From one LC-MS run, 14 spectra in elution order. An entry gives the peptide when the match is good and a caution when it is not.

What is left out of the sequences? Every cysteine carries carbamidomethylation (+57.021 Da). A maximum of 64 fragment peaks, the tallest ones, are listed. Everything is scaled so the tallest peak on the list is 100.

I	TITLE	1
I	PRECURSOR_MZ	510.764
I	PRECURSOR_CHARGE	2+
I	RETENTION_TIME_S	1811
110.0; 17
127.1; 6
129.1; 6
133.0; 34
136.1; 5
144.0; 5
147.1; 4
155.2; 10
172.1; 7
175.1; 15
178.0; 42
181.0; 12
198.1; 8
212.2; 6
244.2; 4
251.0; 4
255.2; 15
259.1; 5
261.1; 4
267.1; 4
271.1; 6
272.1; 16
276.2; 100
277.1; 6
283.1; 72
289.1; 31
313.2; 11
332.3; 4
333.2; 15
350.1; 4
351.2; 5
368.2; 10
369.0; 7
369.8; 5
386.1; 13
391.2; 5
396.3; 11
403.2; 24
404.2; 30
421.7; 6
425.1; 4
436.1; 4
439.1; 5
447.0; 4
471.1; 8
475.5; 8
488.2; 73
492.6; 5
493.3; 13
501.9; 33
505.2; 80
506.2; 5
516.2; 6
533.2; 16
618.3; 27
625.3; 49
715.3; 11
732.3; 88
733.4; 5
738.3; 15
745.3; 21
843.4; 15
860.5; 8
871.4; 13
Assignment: none found

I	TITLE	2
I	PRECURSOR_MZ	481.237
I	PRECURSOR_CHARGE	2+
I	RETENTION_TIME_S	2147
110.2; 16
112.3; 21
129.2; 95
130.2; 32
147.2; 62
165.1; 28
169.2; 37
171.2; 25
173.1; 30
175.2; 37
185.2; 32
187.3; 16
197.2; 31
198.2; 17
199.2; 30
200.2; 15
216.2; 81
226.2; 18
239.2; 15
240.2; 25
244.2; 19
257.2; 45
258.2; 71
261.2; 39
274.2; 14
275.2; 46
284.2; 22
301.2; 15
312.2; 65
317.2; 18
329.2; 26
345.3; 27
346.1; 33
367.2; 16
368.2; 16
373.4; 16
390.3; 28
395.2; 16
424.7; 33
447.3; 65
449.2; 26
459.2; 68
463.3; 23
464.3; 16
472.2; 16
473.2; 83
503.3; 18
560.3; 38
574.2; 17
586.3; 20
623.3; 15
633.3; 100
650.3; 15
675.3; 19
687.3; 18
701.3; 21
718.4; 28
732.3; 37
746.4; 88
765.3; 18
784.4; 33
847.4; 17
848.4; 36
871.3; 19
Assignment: unassigned

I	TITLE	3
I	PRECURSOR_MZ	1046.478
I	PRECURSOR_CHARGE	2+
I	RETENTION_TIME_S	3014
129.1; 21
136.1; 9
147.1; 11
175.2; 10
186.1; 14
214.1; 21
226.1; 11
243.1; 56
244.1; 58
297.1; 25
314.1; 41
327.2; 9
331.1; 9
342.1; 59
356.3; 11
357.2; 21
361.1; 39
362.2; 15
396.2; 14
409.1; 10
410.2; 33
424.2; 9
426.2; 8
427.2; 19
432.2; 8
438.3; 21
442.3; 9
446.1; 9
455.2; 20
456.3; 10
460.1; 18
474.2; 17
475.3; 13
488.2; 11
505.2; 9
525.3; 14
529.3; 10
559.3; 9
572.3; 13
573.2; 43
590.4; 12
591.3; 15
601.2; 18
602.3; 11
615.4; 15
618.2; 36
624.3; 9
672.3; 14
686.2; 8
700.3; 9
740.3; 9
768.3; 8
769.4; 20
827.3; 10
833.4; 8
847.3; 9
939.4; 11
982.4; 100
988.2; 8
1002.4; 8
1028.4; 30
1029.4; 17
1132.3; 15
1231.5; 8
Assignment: GANVLYVGSTADD[Dehydrated]GTASGDDPK - long shot; or GANVLYVGSTAD[Dehydrated]DGTASGDDPK - long shot; or GANVLYVGST[Dehydrated]ADDGTASGDDPK - long shot
These differ only in where the modification sits.
Assigned peaks for the leading candidate: 982.4: y20++, 342.1: b4, 244.1: y2, 243.1: b3, 314.1: a4, 618.2: y6, 129.1: b2 or y1-H2O, 455.2: b5, 427.2: a5, 601.2: b6-NH3 or y6-NH3, 474.2: y4, 590.4: a6, 226.1: y2-H2O or b3-NH3, 147.1: y1, 700.3: b7-NH3, 136.1: Imm-Y, 847.3: y9, 1231.5: y13, 833.4: a9

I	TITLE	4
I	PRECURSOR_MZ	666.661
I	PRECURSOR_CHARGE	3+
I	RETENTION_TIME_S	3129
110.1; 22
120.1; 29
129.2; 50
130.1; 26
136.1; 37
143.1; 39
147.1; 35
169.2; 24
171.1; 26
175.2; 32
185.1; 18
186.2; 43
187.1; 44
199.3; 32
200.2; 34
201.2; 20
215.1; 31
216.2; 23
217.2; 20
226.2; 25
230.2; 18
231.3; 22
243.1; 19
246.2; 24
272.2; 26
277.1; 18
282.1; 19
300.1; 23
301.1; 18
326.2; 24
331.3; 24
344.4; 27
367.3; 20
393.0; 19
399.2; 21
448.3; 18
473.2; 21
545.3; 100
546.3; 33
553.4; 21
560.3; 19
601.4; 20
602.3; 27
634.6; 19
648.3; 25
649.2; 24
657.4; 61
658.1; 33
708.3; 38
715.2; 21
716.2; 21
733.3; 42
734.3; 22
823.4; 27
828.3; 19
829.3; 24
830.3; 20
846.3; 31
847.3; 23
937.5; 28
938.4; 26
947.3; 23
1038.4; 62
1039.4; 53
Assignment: ANTGM[Oxidation]QNIITNDYPTTVK as its M+1 isotope - near certain
Mods: oxidation on M5
Calculated monoisotopic mass: 1995.9572 Da
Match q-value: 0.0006
Assigned peaks: 545.3: y5, 1038.4: y9, 129.2: y1-H2O, 186.2: b2, 733.3: b7, 708.3: y6, 136.1: Imm-Y, 147.1: y1, 546.3: y5 isotope, 846.3: b8, 937.5: y8, 823.4: y7, 829.3: b8-NH3, 326.2: b4-H2O, 246.2: y2, 734.3: b7 isotope, 715.2: b7-H2O, 473.2: b5-H2O, 828.3: b8-H2O, 448.3: y4

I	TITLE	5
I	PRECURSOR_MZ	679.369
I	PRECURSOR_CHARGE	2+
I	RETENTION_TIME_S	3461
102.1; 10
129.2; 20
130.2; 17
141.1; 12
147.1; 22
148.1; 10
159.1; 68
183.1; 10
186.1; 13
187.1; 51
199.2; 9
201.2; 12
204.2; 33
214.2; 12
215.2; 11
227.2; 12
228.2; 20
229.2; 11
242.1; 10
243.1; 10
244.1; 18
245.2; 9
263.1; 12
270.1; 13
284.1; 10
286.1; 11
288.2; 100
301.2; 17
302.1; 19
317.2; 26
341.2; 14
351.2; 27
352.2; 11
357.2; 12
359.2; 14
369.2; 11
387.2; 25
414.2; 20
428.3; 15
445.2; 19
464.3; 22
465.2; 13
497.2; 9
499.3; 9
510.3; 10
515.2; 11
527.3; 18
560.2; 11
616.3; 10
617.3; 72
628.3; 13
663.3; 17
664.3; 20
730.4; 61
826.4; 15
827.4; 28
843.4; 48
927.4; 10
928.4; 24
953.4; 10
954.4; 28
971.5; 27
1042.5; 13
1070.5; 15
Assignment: TGEVQLLGN[Deamidated]QIGK - very likely
Mods: deamidation on N9
Calculated monoisotopic mass: 1356.7249 Da
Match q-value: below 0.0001
Assigned peaks: 288.2: b3, 617.3: y6, 159.1: b2, 730.4: y7, 187.1: y2-NH3, 843.4: y8, 204.2: y2, 971.5: y9, 317.2: y3, 387.2: b4, 147.1: y1, 129.2: y1-H2O, 445.2: y4, 1070.5: y10, 826.4: y8-NH3, 359.2: a4, 270.1: b3-H2O, 186.1: y2-H2O, 628.3: b6, 141.1: b2-H2O, 560.2: y5, 369.2: b4-H2O, 515.2: b5, 497.2: b5-H2O

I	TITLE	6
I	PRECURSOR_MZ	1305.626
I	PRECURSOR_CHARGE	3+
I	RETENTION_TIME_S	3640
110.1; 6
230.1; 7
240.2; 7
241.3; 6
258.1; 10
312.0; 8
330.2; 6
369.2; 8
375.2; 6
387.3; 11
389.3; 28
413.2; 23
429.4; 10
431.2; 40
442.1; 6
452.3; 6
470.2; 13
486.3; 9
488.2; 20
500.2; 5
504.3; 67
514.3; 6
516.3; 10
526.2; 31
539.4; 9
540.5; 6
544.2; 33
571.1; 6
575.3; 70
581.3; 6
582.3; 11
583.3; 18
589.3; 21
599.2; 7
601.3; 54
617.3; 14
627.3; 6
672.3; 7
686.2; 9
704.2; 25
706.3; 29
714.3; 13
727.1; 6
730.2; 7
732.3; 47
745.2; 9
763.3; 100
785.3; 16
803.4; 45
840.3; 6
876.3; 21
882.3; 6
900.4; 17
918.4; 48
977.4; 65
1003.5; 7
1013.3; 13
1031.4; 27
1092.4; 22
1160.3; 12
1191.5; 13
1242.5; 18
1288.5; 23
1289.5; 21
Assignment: unknown

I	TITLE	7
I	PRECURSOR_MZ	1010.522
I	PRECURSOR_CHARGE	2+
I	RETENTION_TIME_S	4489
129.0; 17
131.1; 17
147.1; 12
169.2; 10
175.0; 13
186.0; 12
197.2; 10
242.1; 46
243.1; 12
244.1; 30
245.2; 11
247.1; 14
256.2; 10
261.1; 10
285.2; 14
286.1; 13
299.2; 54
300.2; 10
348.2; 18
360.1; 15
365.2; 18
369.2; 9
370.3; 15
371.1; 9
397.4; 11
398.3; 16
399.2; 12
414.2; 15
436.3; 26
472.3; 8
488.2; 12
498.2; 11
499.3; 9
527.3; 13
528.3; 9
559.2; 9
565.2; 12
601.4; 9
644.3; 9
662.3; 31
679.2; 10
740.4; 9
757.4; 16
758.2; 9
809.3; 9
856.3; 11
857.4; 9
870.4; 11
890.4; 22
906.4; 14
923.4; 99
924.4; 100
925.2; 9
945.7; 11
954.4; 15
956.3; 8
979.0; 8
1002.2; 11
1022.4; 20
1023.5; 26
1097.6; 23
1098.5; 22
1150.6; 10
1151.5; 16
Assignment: IQGVETELKVPFNEAW[Dioxidation]K - very likely
Mods: dioxidation on W16
Calculated monoisotopic mass: 2019.0313 Da
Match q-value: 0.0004
Assigned peaks: 923.4: y7, 299.2: b3, 242.1: b2, 436.3: y3, 1097.6: b10, 1022.4: y8, 348.2: y2-NH3, 365.2: y2, 398.3: b4, 757.4: b7, 370.3: a4, 906.4: y7-NH3, 527.3: b5, 565.2: y4, 147.1: y1, 870.4: b8, 1150.6: y9, 679.2: y5, 758.2: b7 isotope, 740.4: b7-NH3, 809.3: y6-NH3

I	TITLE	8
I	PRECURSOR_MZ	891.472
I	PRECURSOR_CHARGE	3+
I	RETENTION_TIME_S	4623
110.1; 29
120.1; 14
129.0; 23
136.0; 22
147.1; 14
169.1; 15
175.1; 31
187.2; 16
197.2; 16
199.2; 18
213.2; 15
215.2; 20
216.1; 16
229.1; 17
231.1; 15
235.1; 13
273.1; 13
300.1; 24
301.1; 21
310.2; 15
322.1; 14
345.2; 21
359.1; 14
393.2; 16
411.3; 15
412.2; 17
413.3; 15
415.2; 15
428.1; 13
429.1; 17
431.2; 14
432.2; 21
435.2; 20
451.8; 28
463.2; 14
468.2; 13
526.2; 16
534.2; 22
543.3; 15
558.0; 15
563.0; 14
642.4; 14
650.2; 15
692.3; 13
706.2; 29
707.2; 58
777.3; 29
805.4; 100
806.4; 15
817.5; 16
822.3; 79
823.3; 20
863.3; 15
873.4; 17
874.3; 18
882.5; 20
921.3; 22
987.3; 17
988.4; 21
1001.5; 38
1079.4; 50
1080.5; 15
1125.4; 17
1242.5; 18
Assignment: IIAHVDGVPVLTSQYGTVN[Deamidated]GQYALR - near certain
Mods: deamidation on N19
Calculated monoisotopic mass: 2671.3970 Da
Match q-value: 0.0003
Assigned peaks: 805.4: b8, 822.3: y7, 707.2: y6, 1079.4: y10, 1001.5: b10, 175.1: y1, 706.2: b7, 110.1: Imm-H, 451.8: b9++, 136.0: Imm-Y, 921.3: y8, 534.2: b5, 823.3: y7 isotope, 435.2: b4, 1242.5: y11, 1080.5: y10 isotope, 558.0: b11++, 650.2: y5, 806.4: b8 isotope, 359.1: y3

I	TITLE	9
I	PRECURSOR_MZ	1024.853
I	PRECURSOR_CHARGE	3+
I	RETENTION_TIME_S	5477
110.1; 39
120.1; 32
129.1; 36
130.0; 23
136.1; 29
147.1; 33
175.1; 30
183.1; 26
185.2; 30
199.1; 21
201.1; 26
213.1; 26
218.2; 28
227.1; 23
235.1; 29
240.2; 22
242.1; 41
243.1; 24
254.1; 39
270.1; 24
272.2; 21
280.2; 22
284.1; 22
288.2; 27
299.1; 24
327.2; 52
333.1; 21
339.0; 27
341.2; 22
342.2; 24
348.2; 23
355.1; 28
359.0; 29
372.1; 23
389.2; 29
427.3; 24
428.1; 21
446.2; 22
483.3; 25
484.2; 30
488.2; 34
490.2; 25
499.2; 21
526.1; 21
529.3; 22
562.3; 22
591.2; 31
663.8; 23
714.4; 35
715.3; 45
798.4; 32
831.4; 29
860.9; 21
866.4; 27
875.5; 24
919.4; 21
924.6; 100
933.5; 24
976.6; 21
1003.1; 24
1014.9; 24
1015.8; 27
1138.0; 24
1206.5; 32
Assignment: SGPLQAMLAAHDGPVLGLHPMFGPDSGSLAK as its M+1 isotope - very likely
Mods: none
Calculated monoisotopic mass: 3070.5368 Da
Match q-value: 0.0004
Assigned peaks: 924.6: b19-H2O++, 327.2: a4, 242.1: b3, 110.1: Imm-H, 129.1: y1-H2O, 714.4: b15-H2O++, 147.1: y1, 120.1: Imm-F, 1206.5: y12, 798.4: b8, 831.4: y9, 218.2: y2, 355.1: b4, 483.3: b5, 933.5: b19++, 562.3: y6

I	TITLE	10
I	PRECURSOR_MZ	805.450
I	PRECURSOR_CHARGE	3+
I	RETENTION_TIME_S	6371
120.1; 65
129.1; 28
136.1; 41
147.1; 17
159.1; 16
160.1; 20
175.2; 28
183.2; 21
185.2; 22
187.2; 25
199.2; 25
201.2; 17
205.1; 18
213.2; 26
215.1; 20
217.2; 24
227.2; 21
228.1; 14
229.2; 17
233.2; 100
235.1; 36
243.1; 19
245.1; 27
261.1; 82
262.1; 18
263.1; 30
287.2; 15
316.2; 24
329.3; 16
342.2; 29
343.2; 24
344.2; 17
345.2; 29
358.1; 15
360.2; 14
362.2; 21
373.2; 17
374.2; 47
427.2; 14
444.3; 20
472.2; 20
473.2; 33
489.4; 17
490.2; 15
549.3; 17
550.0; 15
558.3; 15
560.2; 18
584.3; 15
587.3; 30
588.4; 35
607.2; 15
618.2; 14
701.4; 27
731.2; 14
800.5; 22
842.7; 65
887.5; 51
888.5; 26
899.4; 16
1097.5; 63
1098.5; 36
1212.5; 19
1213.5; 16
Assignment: no peptide assigned

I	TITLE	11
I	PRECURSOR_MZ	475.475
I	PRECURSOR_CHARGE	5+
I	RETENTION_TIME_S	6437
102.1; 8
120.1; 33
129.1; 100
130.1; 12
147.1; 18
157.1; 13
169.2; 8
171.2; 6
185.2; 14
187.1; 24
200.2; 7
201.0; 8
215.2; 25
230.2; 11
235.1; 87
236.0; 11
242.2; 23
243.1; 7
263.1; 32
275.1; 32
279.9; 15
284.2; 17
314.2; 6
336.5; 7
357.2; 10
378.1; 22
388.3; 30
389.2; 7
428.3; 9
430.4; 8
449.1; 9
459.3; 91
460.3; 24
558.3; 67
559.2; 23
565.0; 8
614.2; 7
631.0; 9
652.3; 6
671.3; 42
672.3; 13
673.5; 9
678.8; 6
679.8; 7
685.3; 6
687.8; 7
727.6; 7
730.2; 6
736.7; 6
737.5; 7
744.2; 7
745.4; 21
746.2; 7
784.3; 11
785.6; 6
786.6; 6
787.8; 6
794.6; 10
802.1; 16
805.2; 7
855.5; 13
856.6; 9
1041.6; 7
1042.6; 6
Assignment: SILNVSTALRQAVVRTPWYAK - toss-up
Assigned peaks: 129.1: y1-H2O, 147.1: y1, 284.2: y4++, 855.5: b16++, 794.6: y13++, 428.3: b4, 201.0: b2, 805.2: b15++, 200.2: y2-H2O, 614.2: b6, 314.2: b3, 785.6: y13-H2O++

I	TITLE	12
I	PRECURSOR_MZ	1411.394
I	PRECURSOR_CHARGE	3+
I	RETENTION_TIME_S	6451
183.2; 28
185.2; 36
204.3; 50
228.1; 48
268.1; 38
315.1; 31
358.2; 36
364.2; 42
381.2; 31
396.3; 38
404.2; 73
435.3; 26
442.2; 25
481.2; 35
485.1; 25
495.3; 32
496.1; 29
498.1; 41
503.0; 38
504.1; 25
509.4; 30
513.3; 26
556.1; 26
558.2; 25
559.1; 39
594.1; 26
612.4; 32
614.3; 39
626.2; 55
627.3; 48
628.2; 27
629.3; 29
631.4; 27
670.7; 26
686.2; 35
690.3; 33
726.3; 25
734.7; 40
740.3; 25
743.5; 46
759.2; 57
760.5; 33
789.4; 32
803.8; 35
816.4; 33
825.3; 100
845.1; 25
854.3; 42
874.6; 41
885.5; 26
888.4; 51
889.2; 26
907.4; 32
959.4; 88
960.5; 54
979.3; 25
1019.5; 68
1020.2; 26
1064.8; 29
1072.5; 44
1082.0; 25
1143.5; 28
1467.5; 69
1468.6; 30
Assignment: EEVMLTCRPGQALYVINPSTLVQYPLNAIAEQQVAEGK as its M+2 isotope - very likely
Mods: only the fixed ones
Calculated monoisotopic mass: 4229.1501 Da
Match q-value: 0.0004
Assigned peaks: 959.4: y9, 404.2: y4, 1019.5: b8, 759.2: y7, 960.5: y9 isotope, 888.4: y8, 204.3: y2, 743.5: b13++, 1072.5: y10, 874.6: b15++, 559.1: b9++, 358.2: b3, 629.3: y12++, 1143.5: y11, 631.4: y6, 889.2: y8 isotope, 485.1: y5-H2O

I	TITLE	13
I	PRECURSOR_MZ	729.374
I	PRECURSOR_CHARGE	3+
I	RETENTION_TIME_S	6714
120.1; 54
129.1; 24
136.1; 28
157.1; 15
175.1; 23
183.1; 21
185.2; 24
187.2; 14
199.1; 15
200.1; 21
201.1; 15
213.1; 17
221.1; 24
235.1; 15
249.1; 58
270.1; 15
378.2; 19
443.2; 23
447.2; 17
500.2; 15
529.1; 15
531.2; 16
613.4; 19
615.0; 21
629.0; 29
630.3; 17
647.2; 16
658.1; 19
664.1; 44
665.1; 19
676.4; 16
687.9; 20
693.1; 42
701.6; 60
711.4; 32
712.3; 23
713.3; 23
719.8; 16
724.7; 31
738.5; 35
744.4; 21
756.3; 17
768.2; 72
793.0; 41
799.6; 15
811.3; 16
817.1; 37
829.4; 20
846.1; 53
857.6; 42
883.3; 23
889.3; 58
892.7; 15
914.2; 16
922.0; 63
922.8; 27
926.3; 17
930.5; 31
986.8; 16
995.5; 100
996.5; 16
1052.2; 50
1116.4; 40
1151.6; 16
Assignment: no reliable match

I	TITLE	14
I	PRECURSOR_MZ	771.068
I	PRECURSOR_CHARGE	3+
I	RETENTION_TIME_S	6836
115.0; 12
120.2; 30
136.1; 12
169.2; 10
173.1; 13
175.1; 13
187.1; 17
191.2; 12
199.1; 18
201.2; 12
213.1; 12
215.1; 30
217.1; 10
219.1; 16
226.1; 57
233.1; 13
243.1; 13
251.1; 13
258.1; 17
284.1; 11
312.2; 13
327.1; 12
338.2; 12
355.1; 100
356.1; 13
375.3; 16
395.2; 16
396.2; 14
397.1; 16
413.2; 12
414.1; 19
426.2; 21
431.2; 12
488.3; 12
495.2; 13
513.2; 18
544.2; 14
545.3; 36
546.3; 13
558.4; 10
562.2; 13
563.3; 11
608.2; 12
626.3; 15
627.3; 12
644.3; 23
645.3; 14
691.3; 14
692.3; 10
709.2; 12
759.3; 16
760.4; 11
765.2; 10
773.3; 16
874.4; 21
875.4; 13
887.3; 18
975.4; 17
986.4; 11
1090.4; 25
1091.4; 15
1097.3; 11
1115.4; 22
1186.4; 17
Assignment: no confident match

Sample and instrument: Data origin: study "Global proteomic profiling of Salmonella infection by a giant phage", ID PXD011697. The specimen is from Salmonella phage SPN3US. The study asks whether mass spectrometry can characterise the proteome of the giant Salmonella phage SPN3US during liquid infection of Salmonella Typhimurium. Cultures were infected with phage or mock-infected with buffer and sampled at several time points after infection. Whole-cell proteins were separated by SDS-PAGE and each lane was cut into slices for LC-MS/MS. Experimental condition: material: cells; medium: M9CA medium with glucose. Cleaved with trypsin. Instrument of acquisition: Orbitrap Fusion Lumos. Fragment masses are of low resolution, good to about 0.5 m/z.